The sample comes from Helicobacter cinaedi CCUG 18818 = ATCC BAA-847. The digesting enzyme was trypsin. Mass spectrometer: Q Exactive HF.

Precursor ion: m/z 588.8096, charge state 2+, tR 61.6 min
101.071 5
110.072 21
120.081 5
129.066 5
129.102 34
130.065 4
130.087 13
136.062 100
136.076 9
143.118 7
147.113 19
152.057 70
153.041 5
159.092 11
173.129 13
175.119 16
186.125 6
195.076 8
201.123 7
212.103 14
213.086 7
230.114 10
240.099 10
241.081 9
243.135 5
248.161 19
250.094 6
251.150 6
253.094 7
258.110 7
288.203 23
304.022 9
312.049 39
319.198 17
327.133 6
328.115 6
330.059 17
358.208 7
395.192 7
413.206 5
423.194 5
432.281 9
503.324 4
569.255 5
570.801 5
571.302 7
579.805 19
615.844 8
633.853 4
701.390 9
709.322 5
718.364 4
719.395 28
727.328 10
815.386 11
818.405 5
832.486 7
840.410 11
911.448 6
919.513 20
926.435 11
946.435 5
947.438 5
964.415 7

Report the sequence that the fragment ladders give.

Charge 2+ and m/z 588.8096 put the neutral mass of the precursor at 1175.605 Da.

From a start of water plus a proton (19.018), the y ions read from the C-terminal end:
y1 147.113: +128.095 = K
y2 248.161: +101.048 = T
y3 319.198: +71.037 = A
y4 432.281: +113.083 = L/I
y5 503.324: +71.043 = A
y7 719.395: +216.071 = a gap that may be D + T, or E + S (this step gives no order)
y8 832.486: +113.091 = L/I
y9 919.513: +87.027 = S
Going from the last y ion to the whole peptide (MH+): 257.10 = a gap that may be A + W, or C(+57.02) + P, or E + Q (this step gives no order)

The steps fix {257.10}SL{216.071}ALATK, where a mass stands for residues that they leave open. Mass does not tell L from I, so L stands for either.

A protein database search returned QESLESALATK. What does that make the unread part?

The gap of 257.10 is QE, calculated 257.101.
The gap of 216.071 is ES, calculated 216.075.
The peptide's calculated mass is 1175.603 Da.

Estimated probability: 0.99
Ions assigned:
* 101.071 = a1
* 129.102 = y1-H2O
* 130.087 = y1-NH3
* 147.113 = y1
* 230.114 = a2
* 240.099 = b2-H2O
* 241.081 = b2-NH3
* 248.161 = y2
* 258.110 = b2
* 319.198 = y3
* 327.133 = b3-H2O
* 328.115 = b3-NH3
* 432.281 = y4
* 503.324 = y5
* 569.255 = b5-H2O
* 579.805 = precursor-H2O++
* 701.390 = y7-H2O
* 719.395 = y7
* 727.328 = b7-H2O
* 832.486 = y8
* 840.410 = b8-H2O
* 911.448 = b9-H2O
* 919.513 = y9